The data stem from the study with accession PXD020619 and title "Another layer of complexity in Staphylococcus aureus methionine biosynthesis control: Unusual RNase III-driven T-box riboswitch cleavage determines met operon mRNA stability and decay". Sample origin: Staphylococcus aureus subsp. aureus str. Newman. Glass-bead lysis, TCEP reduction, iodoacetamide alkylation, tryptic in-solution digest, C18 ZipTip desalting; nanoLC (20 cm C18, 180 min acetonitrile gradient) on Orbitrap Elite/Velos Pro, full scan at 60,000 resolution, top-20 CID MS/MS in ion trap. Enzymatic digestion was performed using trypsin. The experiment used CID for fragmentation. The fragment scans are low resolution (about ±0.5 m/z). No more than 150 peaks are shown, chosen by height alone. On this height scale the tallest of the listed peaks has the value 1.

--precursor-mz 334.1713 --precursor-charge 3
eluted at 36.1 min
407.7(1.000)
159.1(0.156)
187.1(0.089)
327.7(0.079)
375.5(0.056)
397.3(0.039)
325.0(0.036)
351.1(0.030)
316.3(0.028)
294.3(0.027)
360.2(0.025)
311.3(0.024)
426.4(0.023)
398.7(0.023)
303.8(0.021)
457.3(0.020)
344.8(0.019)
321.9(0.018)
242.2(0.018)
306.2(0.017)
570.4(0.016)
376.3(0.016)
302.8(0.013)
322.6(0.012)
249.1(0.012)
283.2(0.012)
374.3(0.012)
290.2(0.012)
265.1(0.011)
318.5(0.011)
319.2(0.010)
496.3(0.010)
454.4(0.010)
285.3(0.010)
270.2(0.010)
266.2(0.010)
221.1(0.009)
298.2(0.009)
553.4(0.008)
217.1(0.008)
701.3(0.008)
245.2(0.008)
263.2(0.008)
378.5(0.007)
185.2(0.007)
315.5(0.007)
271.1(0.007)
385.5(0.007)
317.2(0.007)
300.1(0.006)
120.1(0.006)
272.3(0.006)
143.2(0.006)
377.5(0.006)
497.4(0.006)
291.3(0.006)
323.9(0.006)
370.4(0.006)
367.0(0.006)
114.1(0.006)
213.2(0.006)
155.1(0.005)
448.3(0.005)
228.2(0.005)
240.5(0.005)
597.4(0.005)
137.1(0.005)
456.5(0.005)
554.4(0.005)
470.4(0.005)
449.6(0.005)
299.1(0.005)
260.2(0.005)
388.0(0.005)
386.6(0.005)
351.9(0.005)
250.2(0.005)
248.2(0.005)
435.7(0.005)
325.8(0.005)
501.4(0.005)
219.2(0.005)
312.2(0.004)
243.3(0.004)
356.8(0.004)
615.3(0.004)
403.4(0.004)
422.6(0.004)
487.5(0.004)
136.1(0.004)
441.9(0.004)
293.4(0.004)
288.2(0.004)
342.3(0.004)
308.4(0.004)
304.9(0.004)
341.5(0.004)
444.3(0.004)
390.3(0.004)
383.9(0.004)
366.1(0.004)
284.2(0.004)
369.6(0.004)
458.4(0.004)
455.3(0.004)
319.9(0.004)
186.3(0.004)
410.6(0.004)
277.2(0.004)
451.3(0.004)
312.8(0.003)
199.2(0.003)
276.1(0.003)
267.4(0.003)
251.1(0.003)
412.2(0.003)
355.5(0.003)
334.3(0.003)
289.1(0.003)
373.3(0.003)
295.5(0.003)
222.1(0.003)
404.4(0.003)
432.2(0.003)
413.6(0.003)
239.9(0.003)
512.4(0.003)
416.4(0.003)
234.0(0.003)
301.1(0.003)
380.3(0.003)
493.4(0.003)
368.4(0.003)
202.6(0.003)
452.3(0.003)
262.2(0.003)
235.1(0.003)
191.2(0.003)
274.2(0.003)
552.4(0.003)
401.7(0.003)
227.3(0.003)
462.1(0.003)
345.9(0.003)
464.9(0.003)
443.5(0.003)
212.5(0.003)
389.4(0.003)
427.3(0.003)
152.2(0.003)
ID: SVIMDHYK[Label:13C(6)15N(2)]
Match confidence: 98%
Theoretical neutral mass: 999.4939 Da; Error: -1.8 ppm; Bonds covered: 3 of 7; Protein match: Nitrogen fixation protein NifU homolog (nifU, A0A0H3K7P3); Position in protein: 12-19; Measured neutral mass: 999.492 Da; Residues the ladder does not order: M4-K8
Ions assigned: a2 (159.1) | b2 (187.1) | y5(2+) (351.1) | y6-18(2+) (398.7) | y6(2+) (407.7) | y7(2+) (457.3)